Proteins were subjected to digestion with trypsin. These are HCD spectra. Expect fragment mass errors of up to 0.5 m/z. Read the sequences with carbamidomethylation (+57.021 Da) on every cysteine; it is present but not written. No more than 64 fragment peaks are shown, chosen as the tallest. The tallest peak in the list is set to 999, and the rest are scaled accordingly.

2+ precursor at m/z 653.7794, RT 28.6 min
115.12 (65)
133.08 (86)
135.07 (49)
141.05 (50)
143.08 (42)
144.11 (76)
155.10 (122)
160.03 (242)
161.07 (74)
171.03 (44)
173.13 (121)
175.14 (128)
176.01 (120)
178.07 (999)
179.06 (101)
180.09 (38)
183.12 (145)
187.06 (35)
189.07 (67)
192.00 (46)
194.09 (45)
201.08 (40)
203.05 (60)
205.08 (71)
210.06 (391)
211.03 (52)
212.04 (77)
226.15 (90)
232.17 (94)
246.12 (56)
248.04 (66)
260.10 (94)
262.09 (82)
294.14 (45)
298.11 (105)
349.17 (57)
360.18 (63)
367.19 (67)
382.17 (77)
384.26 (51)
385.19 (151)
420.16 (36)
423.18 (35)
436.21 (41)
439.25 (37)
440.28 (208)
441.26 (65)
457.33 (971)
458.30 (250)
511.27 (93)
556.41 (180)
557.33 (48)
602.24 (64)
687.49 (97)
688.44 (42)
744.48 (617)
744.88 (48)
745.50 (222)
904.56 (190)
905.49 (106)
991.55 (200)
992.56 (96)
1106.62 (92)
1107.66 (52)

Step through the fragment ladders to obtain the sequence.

For precursor m/z 653.7794 and charge 2+: neutral mass 1305.544 Da.

Reading the y ions from the C-terminus, with water plus a proton (19.018) as the start:
y1 175.14: +156.12 = R
y2 232.17: +57.03 = G
y3 360.18: +128.01 = K/Q
y4 457.33: +97.15 = P
y5 556.41: +99.08 = V
y6 687.49: +131.08 = M
y7 744.48: +56.99 = G
y8 904.56: +160.08 = C(+57.02)
y9 991.55: +86.99 = S
y10 1106.62: +115.07 = D
Last y -> MH+ (whole peptide): 199.93 = a gap consistent with A + E, or L/I + S, or T + V

Sequence with mass gaps: [gap 199.93]DSCGMVP(K/Q)GR.

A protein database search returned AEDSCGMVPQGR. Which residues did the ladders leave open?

AE weighs 200.080, for the gap of 199.93.
Whole peptide: calculated 1305.544 Da, measured 1305.544.

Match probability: 99%
Explained peaks:
a2	173.13
y1	175.14
b2-H2O	183.12
b2	201.08
y2	232.17
b3-H2O	298.11
y3	360.18
b4-H2O	385.19
y4-H2O	439.25
y4-NH3	440.28
y4-NH3 isotope	441.26
y4	457.33
y4 isotope	458.30
y5	556.41
y5 isotope	557.33
b6-H2O	602.24
y6	687.49
y6 isotope	688.44
y7	744.48
y8	904.56
y8 isotope	905.49
y9	991.55
y9 isotope	992.56
y10	1106.62
y10 isotope	1107.66